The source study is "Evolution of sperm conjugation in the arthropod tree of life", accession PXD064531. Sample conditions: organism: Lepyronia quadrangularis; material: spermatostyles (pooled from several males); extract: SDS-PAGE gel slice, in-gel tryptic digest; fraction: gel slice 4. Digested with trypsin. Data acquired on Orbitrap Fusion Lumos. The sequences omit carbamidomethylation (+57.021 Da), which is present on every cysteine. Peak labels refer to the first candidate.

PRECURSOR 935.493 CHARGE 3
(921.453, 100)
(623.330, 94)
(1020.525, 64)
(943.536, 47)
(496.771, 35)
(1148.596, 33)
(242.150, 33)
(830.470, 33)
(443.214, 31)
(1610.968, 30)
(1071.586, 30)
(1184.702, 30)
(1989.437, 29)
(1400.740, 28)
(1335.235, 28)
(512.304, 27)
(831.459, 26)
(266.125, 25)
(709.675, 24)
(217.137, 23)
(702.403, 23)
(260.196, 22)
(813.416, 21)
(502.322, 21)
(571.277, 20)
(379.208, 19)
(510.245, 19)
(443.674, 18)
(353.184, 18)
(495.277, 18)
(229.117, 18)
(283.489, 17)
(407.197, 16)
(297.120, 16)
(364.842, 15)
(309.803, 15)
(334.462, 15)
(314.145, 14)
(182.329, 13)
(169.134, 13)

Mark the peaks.
b9+ 921.45
b5+ 623.33
b10+ 1020.53
y8+ 943.54
b11+ 1148.60
internal IQ 242.15
y7+ 830.47
internal AEEI 443.21
y9+ 1071.59
y10+ 1184.70
y12+ 1400.74
internal HQ 266.13
a2+ 217.14
y6+ 702.40
y2+ 260.20
y4+ 502.32
internal IHQ 379.21
internal MIHQ 510.25
b4+ 495.28
internal DI 229.12
internal QGQ 314.15

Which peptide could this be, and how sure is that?
IMIHQPSGGVQGQATDIQIQAEEIIK
Assignment confidence: 99%